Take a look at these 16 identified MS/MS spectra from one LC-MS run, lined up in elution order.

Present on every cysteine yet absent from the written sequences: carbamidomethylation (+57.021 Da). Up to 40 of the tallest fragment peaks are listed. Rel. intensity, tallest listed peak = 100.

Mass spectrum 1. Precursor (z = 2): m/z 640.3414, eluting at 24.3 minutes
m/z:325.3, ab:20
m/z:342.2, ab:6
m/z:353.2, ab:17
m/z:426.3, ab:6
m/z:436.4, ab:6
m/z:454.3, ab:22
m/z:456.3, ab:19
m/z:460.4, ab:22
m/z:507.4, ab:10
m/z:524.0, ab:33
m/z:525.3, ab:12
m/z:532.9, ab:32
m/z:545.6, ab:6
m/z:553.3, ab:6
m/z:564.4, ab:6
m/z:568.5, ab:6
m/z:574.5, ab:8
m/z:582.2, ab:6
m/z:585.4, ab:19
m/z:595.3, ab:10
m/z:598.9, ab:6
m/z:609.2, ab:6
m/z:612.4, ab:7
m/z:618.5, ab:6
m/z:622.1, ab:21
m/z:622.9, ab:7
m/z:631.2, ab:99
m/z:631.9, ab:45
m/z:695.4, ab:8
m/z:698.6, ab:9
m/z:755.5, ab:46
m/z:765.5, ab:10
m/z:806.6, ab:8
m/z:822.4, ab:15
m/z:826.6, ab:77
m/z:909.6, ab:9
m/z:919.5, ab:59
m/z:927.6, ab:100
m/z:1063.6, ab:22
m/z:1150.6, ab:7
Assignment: GSAHTAGIEPIAR
Estimated probability: 99%
Theoretical neutral mass: 1278.6680 Da
Precursor error: +0.2 ppm
Bonds covered: 8 of 12
Observed mass: 1278.668 Da
Peak annotations: 456.3 y4+ | 585.4 y5+ | 698.6 y6+ | 755.5 y7+ | 826.6 y8+ | 927.6 y9+ | 532.9 y10++ | 353.2 b4+ | 454.3 b5+ | 525.3 b6+ | 582.2 b7+ | 695.4 b8+ | 553.3 b12++ | 342.2 y3-NH3+ | 909.6 y9-H2O+ | 524.0 y10-H2O++ | 436.4 b5-H2O+ | 507.4 b6-H2O+ | 564.4 b7-H2O+ | 806.6 b9-H2O+ | 325.3 a4+ | 426.3 a5+ | 631.2 precursor-H2O++

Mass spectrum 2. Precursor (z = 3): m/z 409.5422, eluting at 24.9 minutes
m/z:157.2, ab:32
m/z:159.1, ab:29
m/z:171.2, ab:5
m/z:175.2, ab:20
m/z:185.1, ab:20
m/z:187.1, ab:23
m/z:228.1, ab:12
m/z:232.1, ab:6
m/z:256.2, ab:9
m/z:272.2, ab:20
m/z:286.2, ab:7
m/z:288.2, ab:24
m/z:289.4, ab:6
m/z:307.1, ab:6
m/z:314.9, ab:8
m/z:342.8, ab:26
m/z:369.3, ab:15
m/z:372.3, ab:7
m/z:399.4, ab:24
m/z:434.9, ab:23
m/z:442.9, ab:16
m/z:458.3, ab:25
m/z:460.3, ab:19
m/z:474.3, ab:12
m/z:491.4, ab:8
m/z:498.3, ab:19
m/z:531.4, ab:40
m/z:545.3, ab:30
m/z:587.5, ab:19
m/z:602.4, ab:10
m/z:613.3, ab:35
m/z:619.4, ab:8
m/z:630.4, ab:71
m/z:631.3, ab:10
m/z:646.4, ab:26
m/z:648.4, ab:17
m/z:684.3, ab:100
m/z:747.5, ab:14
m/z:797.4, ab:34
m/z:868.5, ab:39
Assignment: SSALAIADEHGR
Estimated probability: 99%
Theoretical neutral mass: 1225.6051 Da
Precursor error: -0.3 ppm
Bonds covered: 9 of 11
Observed mass: 1225.605 Da
Peak annotations: 175.2 y1+ | 232.1 y2+ | 369.3 y3+ | 185.1 y3++ | 498.3 y4+ | 613.3 y5+ | 307.1 y5++ | 684.3 y6+ | 342.8 y6++ | 797.4 y7+ | 399.4 y7++ | 868.5 y8+ | 434.9 y8++ | 491.4 y9++ | 272.2 b6++ | 157.2 y1-H2O+ | 228.1 b3-H2O+

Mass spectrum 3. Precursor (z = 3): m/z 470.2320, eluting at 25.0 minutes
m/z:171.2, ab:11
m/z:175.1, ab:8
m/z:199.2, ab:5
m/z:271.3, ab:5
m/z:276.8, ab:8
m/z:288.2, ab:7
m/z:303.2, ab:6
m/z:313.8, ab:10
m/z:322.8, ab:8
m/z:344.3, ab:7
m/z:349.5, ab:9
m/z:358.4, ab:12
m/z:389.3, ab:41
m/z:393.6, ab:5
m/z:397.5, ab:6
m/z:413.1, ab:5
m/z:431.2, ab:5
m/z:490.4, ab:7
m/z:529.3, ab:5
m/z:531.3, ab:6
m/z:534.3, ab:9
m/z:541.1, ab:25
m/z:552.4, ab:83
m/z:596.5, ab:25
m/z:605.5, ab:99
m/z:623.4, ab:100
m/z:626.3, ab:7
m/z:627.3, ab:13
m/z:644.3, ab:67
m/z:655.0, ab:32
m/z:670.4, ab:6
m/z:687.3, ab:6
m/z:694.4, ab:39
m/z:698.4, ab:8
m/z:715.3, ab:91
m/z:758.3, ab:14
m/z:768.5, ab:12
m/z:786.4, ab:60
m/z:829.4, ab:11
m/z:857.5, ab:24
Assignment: QREDDAAAYTLR
Estimated probability: 99%
Theoretical neutral mass: 1407.6743 Da
Precursor error: -0.1 ppm
Bonds covered: 8 of 11
Observed mass: 1407.674 Da
Peak annotations: 175.1 y1+ | 288.2 y2+ | 389.3 y3+ | 552.4 y4+ | 276.8 y4++ | 623.4 y5+ | 694.4 y6+ | 529.3 b4+ | 644.3 b5+ | 322.8 b5++ | 715.3 b6+ | 358.4 b6++ | 786.4 b7+ | 393.6 b7++ | 857.5 b8+ | 271.3 y2-NH3+ | 534.3 y4-H2O+ | 626.3 b5-H2O+ | 627.3 b5-NH3+ | 313.8 b5-H2O++ | 698.4 b6-NH3+ | 758.3 a7+ | 829.4 a8+ | 349.5 b6-H2O++ or b6-NH3++

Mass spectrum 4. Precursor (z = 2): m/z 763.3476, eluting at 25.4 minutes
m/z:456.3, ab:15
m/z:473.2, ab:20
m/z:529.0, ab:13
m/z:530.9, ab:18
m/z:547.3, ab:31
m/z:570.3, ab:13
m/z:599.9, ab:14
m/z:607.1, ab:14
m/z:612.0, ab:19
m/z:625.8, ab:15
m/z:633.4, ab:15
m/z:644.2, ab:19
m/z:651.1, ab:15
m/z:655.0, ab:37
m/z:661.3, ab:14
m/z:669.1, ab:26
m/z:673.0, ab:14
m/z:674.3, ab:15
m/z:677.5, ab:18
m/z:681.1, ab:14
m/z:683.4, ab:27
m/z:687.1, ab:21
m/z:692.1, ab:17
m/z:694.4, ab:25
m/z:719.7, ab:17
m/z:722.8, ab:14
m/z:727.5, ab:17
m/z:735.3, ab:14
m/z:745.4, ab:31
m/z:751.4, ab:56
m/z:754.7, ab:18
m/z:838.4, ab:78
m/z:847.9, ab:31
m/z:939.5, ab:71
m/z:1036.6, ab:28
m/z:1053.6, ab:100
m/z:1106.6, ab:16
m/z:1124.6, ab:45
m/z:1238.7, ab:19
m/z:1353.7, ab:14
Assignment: ATDNANTSGFGEVSR
Estimated probability: 99%
Theoretical neutral mass: 1524.6805 Da
Precursor error: +0.1 ppm
Bonds covered: 9 of 14
Observed mass: 1524.681 Da
Peak annotations: 547.3 y5+ | 694.4 y6+ | 751.4 y7+ | 838.4 y8+ | 939.5 y9+ | 1053.6 y10+ | 1124.6 y11+ | 1238.7 y12+ | 1353.7 y13+ | 677.5 y13++ | 473.2 b5+ | 1106.6 y11-H2O+ | 456.3 b5-NH3+ | 570.3 b6-NH3+ | 1036.6 b11+ or y10-NH3+ | 754.7 precursor-H2O++

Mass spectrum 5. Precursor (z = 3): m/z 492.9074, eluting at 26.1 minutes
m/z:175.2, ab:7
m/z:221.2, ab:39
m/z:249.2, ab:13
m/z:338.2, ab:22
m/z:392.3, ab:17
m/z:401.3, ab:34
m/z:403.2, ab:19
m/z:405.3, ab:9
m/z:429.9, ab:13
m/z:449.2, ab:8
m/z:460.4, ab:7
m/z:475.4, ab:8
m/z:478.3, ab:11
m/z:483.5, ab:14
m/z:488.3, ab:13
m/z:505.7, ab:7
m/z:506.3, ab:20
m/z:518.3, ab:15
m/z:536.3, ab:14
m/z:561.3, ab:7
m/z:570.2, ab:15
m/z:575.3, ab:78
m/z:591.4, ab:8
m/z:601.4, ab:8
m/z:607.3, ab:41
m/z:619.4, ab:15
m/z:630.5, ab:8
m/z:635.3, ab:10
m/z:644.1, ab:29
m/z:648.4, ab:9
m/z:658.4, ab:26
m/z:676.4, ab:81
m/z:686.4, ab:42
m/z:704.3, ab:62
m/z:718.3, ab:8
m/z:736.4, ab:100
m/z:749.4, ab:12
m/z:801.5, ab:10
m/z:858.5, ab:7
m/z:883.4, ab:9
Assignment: EAHPALGPEGDLDR
Estimated probability: 99%
Theoretical neutral mass: 1475.7005 Da
Precursor error: -0.1 ppm
Bonds covered: 9 of 13
Observed mass: 1475.700 Da
Peak annotations: 175.2 y1+ | 403.2 y3+ | 518.3 y4+ | 575.3 y5+ | 704.3 y6+ | 801.5 y7+ | 401.3 y7++ | 858.5 y8+ | 429.9 y8++ | 570.2 y11++ | 338.2 b3+ | 506.3 b5+ | 619.4 b6+ | 676.4 b7+ | 686.4 y6-H2O+ | 392.3 y7-H2O++ | 561.3 y11-H2O++ | 488.3 b5-H2O+ | 601.4 b6-H2O+ | 478.3 a5+ | 591.4 a6+

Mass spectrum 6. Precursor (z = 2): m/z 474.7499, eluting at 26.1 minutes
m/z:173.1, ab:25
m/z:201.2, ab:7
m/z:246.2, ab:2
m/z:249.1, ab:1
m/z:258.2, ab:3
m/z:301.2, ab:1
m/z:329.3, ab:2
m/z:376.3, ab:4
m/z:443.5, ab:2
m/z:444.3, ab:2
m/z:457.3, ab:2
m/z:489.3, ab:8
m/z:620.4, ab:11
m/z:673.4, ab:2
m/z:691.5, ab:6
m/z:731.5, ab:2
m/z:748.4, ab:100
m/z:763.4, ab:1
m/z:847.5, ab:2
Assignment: TVGAMLSNR
Estimated probability: 99%
Theoretical neutral mass: 947.4859 Da
Precursor error: -0.6 ppm
Bonds covered: 6 of 8
Observed mass: 947.485 Da
Peak annotations: 376.3 y3+ | 489.3 y4+ | 620.4 y5+ | 691.5 y6+ | 748.4 y7+ | 847.5 y8+ | 201.2 b2+ | 258.2 b3+ | 329.3 b4+ | 673.4 y6-H2O+ | 731.5 y7-NH3+ | 173.1 a2+

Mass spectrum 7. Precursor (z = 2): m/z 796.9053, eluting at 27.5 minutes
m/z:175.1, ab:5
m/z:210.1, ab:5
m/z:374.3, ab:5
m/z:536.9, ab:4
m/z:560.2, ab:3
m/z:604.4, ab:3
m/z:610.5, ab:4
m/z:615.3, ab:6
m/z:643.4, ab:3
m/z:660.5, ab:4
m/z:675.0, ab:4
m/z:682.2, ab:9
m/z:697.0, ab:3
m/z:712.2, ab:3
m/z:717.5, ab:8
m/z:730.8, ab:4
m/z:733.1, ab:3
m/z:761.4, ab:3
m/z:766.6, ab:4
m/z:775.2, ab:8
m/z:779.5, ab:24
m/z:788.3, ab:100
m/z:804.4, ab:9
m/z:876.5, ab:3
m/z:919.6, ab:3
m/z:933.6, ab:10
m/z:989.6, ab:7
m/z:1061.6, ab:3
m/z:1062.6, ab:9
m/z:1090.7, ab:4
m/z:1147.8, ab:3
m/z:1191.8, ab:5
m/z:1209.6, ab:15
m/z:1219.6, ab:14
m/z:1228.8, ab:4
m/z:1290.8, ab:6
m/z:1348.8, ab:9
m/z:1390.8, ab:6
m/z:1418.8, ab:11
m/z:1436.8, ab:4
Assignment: QVRFEESLTEAQR
Estimated probability: 99%
Theoretical neutral mass: 1591.7954 Da
Precursor error: +0.4 ppm
Bonds covered: 11 of 12
Observed mass: 1591.796 Da
Peak annotations: 175.1 y1+ | 374.3 y3+ | 604.4 y5+ | 717.5 y6+ | 804.4 y7+ | 933.6 y8+ | 1062.6 y9+ | 1209.6 y10+ | 733.1 y12++ | 660.5 b5+ | 876.5 b7+ | 989.6 b8+ | 1090.7 b9+ | 1219.6 b10+ | 610.5 b10++ | 1290.8 b11+ | 1418.8 b12+ | 1348.8 y11-NH3+ | 210.1 b2-H2O+ | 643.4 b5-NH3+ | 761.4 a6+ | 1390.8 a12+ | 788.3 precursor-H2O++

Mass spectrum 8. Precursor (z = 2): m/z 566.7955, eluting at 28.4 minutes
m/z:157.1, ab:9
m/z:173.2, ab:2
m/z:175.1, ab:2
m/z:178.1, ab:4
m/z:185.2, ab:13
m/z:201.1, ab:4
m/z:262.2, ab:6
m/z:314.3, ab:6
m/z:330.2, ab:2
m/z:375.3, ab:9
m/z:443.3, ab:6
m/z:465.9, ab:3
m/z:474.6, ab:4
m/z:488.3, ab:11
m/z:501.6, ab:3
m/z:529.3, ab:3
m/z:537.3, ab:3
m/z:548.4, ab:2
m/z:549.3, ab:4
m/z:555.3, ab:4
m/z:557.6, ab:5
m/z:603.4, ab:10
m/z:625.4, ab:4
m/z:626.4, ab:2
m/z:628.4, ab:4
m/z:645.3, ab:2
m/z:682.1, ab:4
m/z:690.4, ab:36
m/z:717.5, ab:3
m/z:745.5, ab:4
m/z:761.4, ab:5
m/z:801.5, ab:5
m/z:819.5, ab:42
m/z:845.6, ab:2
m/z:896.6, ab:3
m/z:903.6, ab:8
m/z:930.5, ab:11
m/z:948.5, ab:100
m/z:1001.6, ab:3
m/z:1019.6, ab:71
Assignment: IAEESDLLSR
Estimated probability: 99%
Theoretical neutral mass: 1131.5772 Da
Precursor error: -0.6 ppm
Bonds covered: 9 of 9
Observed mass: 1131.576 Da
Peak annotations: 175.1 y1+ | 262.2 y2+ | 375.3 y3+ | 488.3 y4+ | 603.4 y5+ | 690.4 y6+ | 819.5 y7+ | 948.5 y8+ | 1019.6 y9+ | 185.2 b2+ | 314.3 b3+ | 443.3 b4+ | 645.3 b6+ | 801.5 y7-H2O+ | 1001.6 y9-H2O+ | 157.1 a2+ or y1-H2O+ | 930.5 y8-H2O+ or a9+

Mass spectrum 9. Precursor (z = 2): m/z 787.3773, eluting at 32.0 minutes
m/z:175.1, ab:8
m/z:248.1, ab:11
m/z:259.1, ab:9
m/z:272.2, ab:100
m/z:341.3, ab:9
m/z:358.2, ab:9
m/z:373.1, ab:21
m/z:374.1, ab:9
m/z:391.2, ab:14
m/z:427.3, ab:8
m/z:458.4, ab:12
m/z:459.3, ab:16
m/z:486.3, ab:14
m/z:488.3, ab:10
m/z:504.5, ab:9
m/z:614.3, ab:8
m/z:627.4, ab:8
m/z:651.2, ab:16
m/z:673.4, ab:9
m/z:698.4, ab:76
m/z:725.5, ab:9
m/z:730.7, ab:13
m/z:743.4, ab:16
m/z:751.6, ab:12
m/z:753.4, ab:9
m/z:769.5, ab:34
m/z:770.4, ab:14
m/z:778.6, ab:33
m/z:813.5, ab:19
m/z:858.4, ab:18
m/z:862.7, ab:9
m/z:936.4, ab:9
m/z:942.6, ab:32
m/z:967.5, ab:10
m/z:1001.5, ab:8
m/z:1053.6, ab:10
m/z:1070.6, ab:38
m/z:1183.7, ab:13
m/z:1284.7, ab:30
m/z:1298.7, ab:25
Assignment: QFDIQEDPITDPR
Estimated probability: 99%
Theoretical neutral mass: 1572.7420 Da
Precursor error: -1.2 ppm
Bonds covered: 9 of 12
Observed mass: 1572.740 Da
Peak annotations: 175.1 y1+ | 272.2 y2+ | 488.3 y4+ | 698.4 y6+ | 813.5 y7+ | 942.6 y8+ | 1070.6 y9+ | 1183.7 y10+ | 1298.7 y11+ | 391.2 b3+ | 1053.6 y9-NH3+ | 259.1 b2-NH3+ | 373.1 b3-H2O+ | 486.3 b4-H2O+ | 614.3 b5-H2O+ | 743.4 b6-H2O+ | 858.4 b7-H2O+ | 1284.7 b11-H2O+ | 248.1 a2+ | 778.6 precursor-H2O++

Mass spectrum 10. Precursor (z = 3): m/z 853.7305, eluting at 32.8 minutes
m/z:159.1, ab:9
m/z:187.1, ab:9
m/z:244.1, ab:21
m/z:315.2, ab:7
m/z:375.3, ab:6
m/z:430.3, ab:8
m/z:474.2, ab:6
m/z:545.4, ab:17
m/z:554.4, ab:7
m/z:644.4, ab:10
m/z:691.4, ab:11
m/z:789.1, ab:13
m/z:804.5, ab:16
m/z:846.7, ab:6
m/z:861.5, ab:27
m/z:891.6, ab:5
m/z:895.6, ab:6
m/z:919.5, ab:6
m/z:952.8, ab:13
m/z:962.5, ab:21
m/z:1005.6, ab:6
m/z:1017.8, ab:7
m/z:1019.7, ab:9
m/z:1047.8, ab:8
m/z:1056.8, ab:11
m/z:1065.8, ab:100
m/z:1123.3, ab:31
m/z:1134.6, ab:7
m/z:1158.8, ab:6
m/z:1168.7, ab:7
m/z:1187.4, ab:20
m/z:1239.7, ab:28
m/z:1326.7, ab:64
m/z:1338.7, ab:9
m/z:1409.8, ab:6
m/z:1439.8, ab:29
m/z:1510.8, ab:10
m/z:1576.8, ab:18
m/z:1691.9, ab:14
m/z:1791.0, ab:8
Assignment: DAGADPEIVDHLSGGYTGCVAVAER
Estimated probability: 99%
Theoretical neutral mass: 2558.1707 Da
Precursor error: -0.4 ppm
Bonds covered: 18 of 24
Observed mass: 2558.170 Da
Peak annotations: 375.3 y3+ | 474.2 y4+ | 545.4 y5+ | 644.4 y6+ | 804.5 y7+ | 861.5 y8+ | 962.5 y9+ | 1239.7 y12+ | 1326.7 y13+ | 1439.8 y14+ | 1576.8 y15+ | 789.1 y15++ | 1691.9 y16+ | 846.7 y16++ | 1791.0 y17+ | 952.8 y18++ | 1065.8 y20++ | 1123.3 y21++ | 1158.8 y22++ | 1187.4 y23++ | 187.1 b2+ | 244.1 b3+ | 315.2 b4+ | 430.3 b5+ | 1056.8 y20-H2O++ | 159.1 a2+

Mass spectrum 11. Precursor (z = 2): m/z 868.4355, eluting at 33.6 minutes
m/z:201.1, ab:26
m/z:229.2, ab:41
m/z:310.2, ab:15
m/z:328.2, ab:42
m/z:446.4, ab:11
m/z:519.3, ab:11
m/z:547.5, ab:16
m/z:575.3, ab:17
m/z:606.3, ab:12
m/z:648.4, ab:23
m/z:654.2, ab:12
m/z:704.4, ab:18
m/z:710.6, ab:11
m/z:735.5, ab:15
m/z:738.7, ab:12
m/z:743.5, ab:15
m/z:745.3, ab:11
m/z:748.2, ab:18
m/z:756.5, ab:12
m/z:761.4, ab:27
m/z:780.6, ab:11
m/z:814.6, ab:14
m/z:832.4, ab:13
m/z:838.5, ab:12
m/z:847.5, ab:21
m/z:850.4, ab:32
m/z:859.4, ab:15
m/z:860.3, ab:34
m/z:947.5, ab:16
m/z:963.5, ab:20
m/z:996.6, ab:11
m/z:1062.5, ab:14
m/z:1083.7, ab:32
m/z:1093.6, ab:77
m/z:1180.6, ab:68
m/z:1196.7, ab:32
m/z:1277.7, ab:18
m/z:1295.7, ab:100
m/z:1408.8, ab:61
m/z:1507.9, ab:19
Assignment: EVVLDSPEYEEIVSK
Estimated probability: 99%
Theoretical neutral mass: 1734.8564 Da
Precursor error: +0.0 ppm
Bonds covered: 9 of 14
Observed mass: 1734.856 Da
Peak annotations: 446.4 y4+ | 575.3 y5+ | 704.4 y6+ | 996.6 y8+ | 1093.6 y9+ | 547.5 y9++ | 1180.6 y10+ | 1295.7 y11+ | 648.4 y11++ | 1408.8 y12+ | 1507.9 y13+ | 229.2 b2+ | 328.2 b3+ | 850.4 y7-NH3+ | 1277.7 y11-H2O+ | 310.2 b3-H2O+ | 201.1 a2+ | 859.4 precursor-H2O++

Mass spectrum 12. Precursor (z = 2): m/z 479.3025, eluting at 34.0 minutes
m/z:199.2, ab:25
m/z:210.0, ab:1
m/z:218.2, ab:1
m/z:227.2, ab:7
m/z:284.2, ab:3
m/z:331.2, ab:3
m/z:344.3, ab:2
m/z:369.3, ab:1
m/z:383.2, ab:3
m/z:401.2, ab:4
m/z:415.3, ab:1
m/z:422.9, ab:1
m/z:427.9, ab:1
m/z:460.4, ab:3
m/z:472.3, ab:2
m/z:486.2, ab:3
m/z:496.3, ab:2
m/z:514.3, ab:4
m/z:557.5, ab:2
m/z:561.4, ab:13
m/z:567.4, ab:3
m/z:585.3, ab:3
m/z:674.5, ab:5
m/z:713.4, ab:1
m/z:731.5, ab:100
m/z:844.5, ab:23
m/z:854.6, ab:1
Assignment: LLGITELAK
Estimated probability: 99%
Theoretical neutral mass: 956.5906 Da
Precursor error: -0.2 ppm
Bonds covered: 7 of 8
Observed mass: 956.590 Da
Peak annotations: 218.2 y2+ | 331.2 y3+ | 460.4 y4+ | 561.4 y5+ | 674.5 y6+ | 731.5 y7+ | 844.5 y8+ | 227.2 b2+ | 284.2 b3+ | 713.4 y7-H2O+ | 199.2 a2+

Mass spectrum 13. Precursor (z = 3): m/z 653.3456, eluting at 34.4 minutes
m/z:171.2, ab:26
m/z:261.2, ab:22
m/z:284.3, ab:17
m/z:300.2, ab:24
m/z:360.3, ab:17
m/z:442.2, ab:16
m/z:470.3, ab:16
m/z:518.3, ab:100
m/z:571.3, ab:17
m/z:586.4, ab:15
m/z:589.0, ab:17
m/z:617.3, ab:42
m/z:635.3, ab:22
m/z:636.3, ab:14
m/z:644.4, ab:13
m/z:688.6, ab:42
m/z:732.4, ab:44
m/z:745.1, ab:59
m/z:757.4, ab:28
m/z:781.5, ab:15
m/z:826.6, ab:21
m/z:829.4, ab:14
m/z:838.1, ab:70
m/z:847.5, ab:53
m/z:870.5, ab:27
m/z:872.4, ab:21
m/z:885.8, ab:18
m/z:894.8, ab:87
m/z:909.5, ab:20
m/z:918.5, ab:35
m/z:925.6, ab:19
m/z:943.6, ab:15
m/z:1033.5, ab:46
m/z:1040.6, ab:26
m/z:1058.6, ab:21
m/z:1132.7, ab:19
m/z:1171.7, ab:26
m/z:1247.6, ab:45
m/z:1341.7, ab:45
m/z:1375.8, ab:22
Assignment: AVLWLKDVDADDVGTVGGK
Estimated probability: 99%
Theoretical neutral mass: 1957.0157 Da
Precursor error: -0.3 ppm
Bonds covered: 14 of 18
Observed mass: 1957.015 Da
Peak annotations: 261.2 y3+ | 360.3 y4+ | 518.3 y6+ | 617.3 y7+ | 732.4 y8+ | 847.5 y9+ | 918.5 y10+ | 1033.5 y11+ | 1132.7 y12+ | 1247.6 y13+ | 1375.8 y14+ | 688.6 y14++ | 745.1 y15++ | 838.1 y16++ | 894.8 y17++ | 171.2 b2+ | 284.3 b3+ | 470.3 b4+ | 826.6 b7+ | 925.6 b8+ | 1040.6 b9+ | 1341.7 b12+

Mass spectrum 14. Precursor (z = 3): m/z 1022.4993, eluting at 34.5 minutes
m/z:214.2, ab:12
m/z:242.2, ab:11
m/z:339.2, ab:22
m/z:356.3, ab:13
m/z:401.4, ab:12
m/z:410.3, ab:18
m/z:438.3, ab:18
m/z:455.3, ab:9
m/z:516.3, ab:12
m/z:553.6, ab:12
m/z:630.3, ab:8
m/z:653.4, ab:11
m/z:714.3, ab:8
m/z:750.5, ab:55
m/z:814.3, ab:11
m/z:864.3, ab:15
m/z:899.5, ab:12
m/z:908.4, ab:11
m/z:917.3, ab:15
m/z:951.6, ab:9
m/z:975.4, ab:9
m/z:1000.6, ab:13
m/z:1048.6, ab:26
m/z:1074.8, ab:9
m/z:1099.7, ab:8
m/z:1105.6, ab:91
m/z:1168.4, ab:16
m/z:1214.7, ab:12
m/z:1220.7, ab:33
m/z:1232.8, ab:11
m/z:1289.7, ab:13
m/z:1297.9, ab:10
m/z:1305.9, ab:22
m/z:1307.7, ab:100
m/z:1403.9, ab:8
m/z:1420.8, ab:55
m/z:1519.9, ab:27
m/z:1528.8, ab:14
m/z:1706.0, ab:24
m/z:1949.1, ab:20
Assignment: QLNVFEGETVDQGEVISDGPSNPHDILR
Estimated probability: 99%
Theoretical neutral mass: 3064.4738 Da
Precursor error: +0.7 ppm
Bonds covered: 17 of 27
Observed mass: 3064.476 Da
Peak annotations: 401.4 y3+ | 516.3 y4+ | 653.4 y5+ | 750.5 y6+ | 951.6 y8+ | 1048.6 y9+ | 1105.6 y10+ | 553.6 y10++ | 1220.7 y11+ | 1307.7 y12+ | 1420.8 y13+ | 1519.9 y14+ | 1706.0 y16+ | 1949.1 y18+ | 975.4 y18++ | 1168.4 y22++ | 242.2 b2+ | 356.3 b3+ | 455.3 b4+ | 1289.7 y12-H2O+ | 339.2 b3-NH3+ | 438.3 b4-NH3+ | 714.3 b6-NH3+ | 899.5 b8-H2O+ | 1099.7 b10-H2O+ | 1528.8 b14-H2O+ | 214.2 a2+ | 917.3 y17++ or b8+ | 1000.6 b19-H2O++ or b9-H2O+ | 1232.8 y23++ or b11+ | 1403.9 y26-H2O++ or y13-NH3+

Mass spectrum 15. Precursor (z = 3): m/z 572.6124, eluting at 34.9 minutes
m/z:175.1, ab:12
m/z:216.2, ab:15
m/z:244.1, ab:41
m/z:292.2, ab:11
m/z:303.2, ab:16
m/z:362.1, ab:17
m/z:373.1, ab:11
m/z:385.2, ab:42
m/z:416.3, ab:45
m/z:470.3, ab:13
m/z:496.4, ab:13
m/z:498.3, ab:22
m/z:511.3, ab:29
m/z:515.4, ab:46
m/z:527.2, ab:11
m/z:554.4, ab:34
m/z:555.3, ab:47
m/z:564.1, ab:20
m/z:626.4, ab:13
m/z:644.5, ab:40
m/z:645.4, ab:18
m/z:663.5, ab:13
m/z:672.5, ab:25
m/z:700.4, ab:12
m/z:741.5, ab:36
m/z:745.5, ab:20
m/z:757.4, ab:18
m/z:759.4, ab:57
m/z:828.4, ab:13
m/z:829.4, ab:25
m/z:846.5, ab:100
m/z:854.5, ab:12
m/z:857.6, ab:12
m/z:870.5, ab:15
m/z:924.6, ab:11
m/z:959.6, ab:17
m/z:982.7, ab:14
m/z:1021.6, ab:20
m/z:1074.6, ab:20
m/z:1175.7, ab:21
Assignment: GWEPATDISDEVLQR
Estimated probability: 99%
Theoretical neutral mass: 1714.8162 Da
Precursor error: -0.5 ppm
Bonds covered: 12 of 14
Observed mass: 1714.815 Da
Peak annotations: 175.1 y1+ | 303.2 y2+ | 416.3 y3+ | 515.4 y4+ | 644.5 y5+ | 759.4 y6+ | 846.5 y7+ | 959.6 y8+ | 1074.6 y9+ | 1175.7 y10+ | 672.5 y12++ | 244.1 b2+ | 373.1 b3+ | 757.4 b7+ | 870.5 b8+ | 498.3 y4-NH3+ | 626.4 y5-H2O+ | 828.4 y7-H2O+ | 663.5 y12-H2O++ | 216.2 a2+ | 470.3 b4+ or b9-H2O++ | 645.4 y5+ M+1

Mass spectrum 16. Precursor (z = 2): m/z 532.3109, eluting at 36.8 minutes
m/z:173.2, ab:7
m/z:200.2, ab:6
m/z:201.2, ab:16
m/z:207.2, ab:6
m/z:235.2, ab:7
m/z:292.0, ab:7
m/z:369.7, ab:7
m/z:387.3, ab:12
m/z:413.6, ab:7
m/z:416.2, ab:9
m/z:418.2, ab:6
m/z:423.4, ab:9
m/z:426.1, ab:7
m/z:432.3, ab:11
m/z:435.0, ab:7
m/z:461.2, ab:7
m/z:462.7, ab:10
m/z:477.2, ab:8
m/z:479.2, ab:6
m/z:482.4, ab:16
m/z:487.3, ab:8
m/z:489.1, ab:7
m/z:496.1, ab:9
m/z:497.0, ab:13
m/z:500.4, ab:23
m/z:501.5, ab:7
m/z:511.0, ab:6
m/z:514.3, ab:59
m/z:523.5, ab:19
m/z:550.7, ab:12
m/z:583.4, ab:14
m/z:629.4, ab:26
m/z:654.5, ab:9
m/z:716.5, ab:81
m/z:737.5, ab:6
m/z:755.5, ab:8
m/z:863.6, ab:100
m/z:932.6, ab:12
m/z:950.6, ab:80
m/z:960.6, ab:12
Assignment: LSFSEIVLR
Estimated probability: 99%
Theoretical neutral mass: 1062.6073 Da
Precursor error: -0.1 ppm
Bonds covered: 6 of 8
Observed mass: 1062.607 Da
Peak annotations: 387.3 y3+ | 500.4 y4+ | 629.4 y5+ | 716.5 y6+ | 863.6 y7+ | 432.3 y7++ | 950.6 y8+ | 201.2 b2+ | 482.4 y4-H2O+ | 423.4 y7-H2O++ | 932.6 y8-H2O+ | 418.2 b4-NH3+ | 173.2 a2+ | 523.5 precursor-H2O++ | 501.5 y4+ M+1

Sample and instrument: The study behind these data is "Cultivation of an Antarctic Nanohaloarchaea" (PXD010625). The study cultivates the Antarctic nanohaloarchaeon Candidatus Nanohaloarchaeum antarcticus and shows it depends on the haloarchaeal host Halorubrum lacusprofundi. Proteomics of an enrichment co-culture rich in the nanohaloarchaeon assessed its metabolic pathways and the very large SPEARE protein. Protein from one culture was separated by gel electrophoresis into molecular-weight slices, and each slice was analysed. The protease used was trypsin. Acquisition was done on Orbitrap Fusion Lumos. Expect fragment mass errors of up to 0.5 m/z.